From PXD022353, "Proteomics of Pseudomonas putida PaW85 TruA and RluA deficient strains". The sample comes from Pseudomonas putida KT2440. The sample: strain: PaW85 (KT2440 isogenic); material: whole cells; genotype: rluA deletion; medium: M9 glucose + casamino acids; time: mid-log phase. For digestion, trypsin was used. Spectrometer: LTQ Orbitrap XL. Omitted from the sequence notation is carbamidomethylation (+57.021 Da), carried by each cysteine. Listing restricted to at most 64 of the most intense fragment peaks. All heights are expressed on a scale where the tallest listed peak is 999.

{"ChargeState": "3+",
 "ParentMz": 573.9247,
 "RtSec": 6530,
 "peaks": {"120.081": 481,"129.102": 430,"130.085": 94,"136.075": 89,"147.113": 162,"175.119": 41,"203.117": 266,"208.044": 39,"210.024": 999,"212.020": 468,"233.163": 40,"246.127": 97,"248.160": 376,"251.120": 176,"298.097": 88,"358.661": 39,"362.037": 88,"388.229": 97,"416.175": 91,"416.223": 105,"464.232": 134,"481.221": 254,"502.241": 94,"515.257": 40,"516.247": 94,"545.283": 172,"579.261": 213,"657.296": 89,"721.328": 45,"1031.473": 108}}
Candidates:
  FMHCLPAFHN[Deamidated]SETK, probability 99%
Mods: deamidation on N10
Molecular formula: C76H110N20O22S2
Theoretical neutral mass: 1718.7545 Da
Error: -1.3 ppm
Bond coverage: 8 of 13
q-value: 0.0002
Taxon: Pseudomonas putida
Order not fixed by the main ion series: F1-M2, C4-L5, P6-F8, S11-E12
Explained peaks: 120.081: immonium F | 129.102: y1-18 | 130.085: y1-17 | 147.113: y1 | 248.160: y2 | 251.120: a2 | 358.661: y6^2 | 416.175: b3 | 464.232: y4 | 481.221: y12^3 | 516.247: y9^2 | 579.261: y5 | 721.328: y12^2 | 1031.473: y9